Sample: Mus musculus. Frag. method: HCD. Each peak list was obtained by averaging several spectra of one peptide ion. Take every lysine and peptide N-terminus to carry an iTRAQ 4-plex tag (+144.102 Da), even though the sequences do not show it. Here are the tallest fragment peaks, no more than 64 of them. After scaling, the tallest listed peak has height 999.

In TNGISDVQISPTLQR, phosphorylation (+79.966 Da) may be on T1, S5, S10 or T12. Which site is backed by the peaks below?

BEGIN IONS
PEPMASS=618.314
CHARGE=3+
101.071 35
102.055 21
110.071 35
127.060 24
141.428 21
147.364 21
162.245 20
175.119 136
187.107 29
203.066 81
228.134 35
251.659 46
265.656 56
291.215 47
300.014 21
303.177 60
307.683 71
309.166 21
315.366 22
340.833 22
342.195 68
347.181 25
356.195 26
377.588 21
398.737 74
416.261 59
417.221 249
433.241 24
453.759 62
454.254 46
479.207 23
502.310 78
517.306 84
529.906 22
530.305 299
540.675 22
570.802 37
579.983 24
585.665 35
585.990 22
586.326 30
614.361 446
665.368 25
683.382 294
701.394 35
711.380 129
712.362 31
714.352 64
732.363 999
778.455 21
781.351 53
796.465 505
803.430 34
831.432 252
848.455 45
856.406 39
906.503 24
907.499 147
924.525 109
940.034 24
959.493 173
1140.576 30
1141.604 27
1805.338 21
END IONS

The modification sits at S10, so the peptide is TNGISDVQIS(+79.97)PTLQR. y5++ at 307.683, y4+ at 517.306 and y5+ at 614.361: consistent with S10, not with T12. Ion(s) b6+ at 732.363, b7+ at 831.432 and b8+ at 959.493: match for S10, no match for S5. Take b4+ at 530.305, b6+ at 732.363 and b7+ at 831.432: this evidence fits S10 and not T1.

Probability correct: 99%
Annotated peaks: 732.363 -> b6+, 796.465 -> y7-H3PO4+, 614.361 -> y5+, 530.305 -> b4+, 683.382 -> y6-H3PO4+, 831.432 -> b7+, 417.221 -> b3+, 959.493 -> b8+, 175.119 -> y1+, 924.525 -> y8-H3PO4+, 517.306 -> y4+, 203.066 -> int. SD, 502.310 -> a4+, 398.737 -> y7-H3PO4++, 307.683 -> y5++, 714.352 -> b6-H2O+, 303.177 -> y2+, 416.261 -> y3+, 101.071 -> Q immonium, 228.134 -> int. VQ, 803.430 -> a7+, 1141.604 -> b10-H3PO4+